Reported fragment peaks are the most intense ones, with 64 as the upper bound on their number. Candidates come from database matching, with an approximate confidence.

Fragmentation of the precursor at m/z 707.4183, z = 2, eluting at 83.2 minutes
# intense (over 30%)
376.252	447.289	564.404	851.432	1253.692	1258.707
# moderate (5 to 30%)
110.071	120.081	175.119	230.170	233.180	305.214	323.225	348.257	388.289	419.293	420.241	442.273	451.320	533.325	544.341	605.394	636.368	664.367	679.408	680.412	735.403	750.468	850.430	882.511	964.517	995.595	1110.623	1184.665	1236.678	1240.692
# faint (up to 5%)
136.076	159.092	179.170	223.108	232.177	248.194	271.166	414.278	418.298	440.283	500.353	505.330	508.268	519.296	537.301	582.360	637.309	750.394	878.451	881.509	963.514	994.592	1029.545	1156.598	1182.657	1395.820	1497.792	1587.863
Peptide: [+304.2071]-DLMADLK[+304.2071]
Probability: 0.99
Modifications: a TMTpro tag on the N-terminus and a TMTpro tag on K7
Chemical formula: C50[13C]14H110N10[15N]4O18S
Monoisotopic mass: 1412.8194 Da
Precursor mass error: +1.8 ppm
Neutral mass: 1412.822 Da
Stretches of unproven order: none
Annotated peaks: cleaved tag = 305.214; b1 = 420.241; y1 = 451.320; a2 = 505.330; b2 = 533.325; y2 = 564.404; a3 = 636.368; b3 = 664.367; b4 = 735.403; y4 = 750.468; b5 = 850.430; y5 = 881.509; b6 = 963.514; y6 = 994.592

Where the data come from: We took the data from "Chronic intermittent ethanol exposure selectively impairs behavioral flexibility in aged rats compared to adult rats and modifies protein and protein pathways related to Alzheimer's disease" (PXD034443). Material from Rattus norvegicus was analysed. The sample: material: hippocampus; time: young adult (8 weeks old at start); tmt mix: ethanol gavage and water gavage rats; fraction: 4. The protease used was trypsin. The spectra were recorded on Q Exactive HF.